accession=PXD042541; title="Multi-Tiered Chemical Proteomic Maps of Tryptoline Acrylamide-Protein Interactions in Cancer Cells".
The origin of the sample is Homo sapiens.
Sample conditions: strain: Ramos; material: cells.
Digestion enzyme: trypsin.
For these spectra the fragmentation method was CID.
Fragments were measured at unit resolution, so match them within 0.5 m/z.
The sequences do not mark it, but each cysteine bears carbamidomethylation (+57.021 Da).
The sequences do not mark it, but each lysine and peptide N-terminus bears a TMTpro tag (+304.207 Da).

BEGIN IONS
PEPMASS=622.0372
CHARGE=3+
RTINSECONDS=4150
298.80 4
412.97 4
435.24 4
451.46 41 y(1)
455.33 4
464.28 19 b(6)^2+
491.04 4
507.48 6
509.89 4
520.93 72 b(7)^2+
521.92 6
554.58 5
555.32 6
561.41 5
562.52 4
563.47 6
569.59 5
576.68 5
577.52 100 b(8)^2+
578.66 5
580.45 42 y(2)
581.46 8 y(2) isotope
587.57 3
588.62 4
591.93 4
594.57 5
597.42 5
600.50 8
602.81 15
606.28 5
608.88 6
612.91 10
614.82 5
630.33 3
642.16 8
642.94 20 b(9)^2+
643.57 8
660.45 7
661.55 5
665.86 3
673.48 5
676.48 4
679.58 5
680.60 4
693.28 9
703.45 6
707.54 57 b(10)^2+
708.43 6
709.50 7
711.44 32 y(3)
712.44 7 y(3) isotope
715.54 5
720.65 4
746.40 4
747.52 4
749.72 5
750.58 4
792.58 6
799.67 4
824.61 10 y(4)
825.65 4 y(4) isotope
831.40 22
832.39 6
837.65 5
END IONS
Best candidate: IHAETALLMEK
Confidence: almost certain
PTMs: only the fixed ones | Monoisotopic mass: 1863.0785 Da | Precursor mass error: +6.0 ppm | Bonds covered: 5 of 10 | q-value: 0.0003 | Organism: Homo sapiens | Precursor neutral mass: 1863.090 Da | Order not shown by the fragments: I1-A6